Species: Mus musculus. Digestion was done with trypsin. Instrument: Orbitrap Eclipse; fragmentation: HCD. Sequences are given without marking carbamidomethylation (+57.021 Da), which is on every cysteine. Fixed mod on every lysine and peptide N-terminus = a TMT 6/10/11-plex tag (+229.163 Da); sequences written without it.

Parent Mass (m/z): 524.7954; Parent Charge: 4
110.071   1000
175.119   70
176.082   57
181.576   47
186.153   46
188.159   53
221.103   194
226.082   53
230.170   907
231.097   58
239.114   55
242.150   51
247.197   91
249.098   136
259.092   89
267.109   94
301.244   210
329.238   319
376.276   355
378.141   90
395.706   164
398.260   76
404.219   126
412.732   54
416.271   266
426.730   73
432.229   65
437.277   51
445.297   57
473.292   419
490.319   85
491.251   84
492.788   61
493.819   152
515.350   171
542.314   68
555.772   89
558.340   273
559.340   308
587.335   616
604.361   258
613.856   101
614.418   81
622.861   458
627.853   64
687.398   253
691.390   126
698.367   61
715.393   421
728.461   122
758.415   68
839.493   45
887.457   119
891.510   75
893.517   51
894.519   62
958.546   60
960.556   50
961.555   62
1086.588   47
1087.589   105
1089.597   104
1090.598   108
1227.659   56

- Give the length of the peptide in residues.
  14 residues.

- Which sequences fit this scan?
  {"VSGNQHEELQNVRK": 0.99}

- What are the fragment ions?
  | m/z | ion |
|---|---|
| 376.276 | y(1) |
| 437.277 | y(5)(2+) |
| 493.819 | y(6)(2+) |
| 558.340 | y(7)(2+) |
| 622.861 | y(8)(2+) |
| 691.390 | y(9)(2+) |
| 329.238 | b(1) |
| 416.271 | b(2) |
| 473.292 | b(3) |
| 587.335 | b(4) |
| 715.393 | b(5) |
| 426.730 | b(6)(2+) |
| 491.251 | b(7)(2+) |
| 555.772 | b(8)(2+) |
| 515.350 | y(2)-17 |
| 614.418 | y(3)-17 |
| 728.461 | y(4)-17 |
| 613.856 | y(8)-18(2+) |
| 398.260 | b(2)-18 |
| 698.367 | b(5)-17 |
| 301.244 | a(1) |
| 445.297 | a(3) |
| 559.340 | a(4) |
| 687.398 | a(5) |
| 231.097 | internal-EE-28 |
| 239.114 | internal-HE-28 |
| 242.150 | internal-LQ |
| 249.098 | internal-HE-18 |
| 259.092 | internal-EE |
| 267.109 | internal-HE |
| 110.071 | Imm-H |
| 230.170 | cleaved tag |